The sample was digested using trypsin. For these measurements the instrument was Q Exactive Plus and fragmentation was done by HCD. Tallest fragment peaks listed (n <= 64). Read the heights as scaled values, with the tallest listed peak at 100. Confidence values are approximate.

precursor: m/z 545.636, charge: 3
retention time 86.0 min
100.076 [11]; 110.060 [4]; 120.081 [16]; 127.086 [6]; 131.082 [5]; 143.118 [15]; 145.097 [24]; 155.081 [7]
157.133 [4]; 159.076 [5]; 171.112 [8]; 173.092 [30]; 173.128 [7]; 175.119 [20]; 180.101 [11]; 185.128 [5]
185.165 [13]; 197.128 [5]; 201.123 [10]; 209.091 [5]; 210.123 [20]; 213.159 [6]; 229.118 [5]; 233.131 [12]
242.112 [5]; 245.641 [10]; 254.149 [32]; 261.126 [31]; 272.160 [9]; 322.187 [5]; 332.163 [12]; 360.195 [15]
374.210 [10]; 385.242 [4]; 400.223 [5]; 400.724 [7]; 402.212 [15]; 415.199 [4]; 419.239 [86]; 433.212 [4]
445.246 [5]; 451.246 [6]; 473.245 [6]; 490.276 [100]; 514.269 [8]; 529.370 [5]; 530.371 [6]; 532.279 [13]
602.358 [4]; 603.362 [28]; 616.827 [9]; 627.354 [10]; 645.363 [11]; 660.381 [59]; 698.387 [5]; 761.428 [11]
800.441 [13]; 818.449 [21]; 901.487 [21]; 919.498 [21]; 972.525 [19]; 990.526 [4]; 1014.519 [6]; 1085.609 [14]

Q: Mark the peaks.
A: 120.081: imm. F | 131.082: internal-TG-CO | 143.118: internal-GI-CO | 145.097: a2 | 155.081: b2-H2O | 157.133: internal-LA-CO | 159.076: internal-TG | 171.112: internal-GI | 173.092: b2 | 173.128: internal-TV-CO | 175.119: y1 | 185.128: internal-LA | 185.165: internal-VI-CO | 201.123: internal-TV | 210.123: y3²⁺ | 213.159: internal-VI | 233.131: internal-IM[Oxidation]-CO | 245.641: y4²⁺ | 254.149: b3-H2O | 261.126: internal-IM[Oxidation] | 272.160: b3 | 322.187: y2 | 332.163: internal-M[Oxidation]LA | 360.195: internal-VIM[Oxidation] | 374.210: internal-IM[Oxidation]L | 385.242: b4 | 400.724: y8-H2O²⁺ | 402.212: y3-NH3 | 419.239: y3 | 433.212: internal-M[Oxidation]LAT | 445.246: internal-IM[Oxidation]LA | 451.246: y9-H2O²⁺ | 473.245: y4-NH3 | 490.276: y4 | 514.269: b5-H2O | 532.279: b5 | 603.362: y5 | 616.827: y12-H2O²⁺ | 627.354: b6-H2O | 645.363: b6 | 660.381: y6 | 698.387: b7-H2O | 761.428: y7 | 800.441: y8-H2O | 818.449: y8 | 901.487: y9-H2O | 919.498: y9 | 972.525: y10-H2O | 990.526: y10 | 1014.519: b11-H2O | 1085.609: y11-H2O

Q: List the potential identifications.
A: ATVIM[Oxidation]LATGTGIAPFR
Match confidence: 0.99

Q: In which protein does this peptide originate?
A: Ferredoxin--NADP reductase, chloroplastic (AXG93_3612s1120, A0A176WBD1), residues 222 to 237.

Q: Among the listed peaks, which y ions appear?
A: y1, y2, y3, y4, y5, y6, y7, y8, y9 and y10.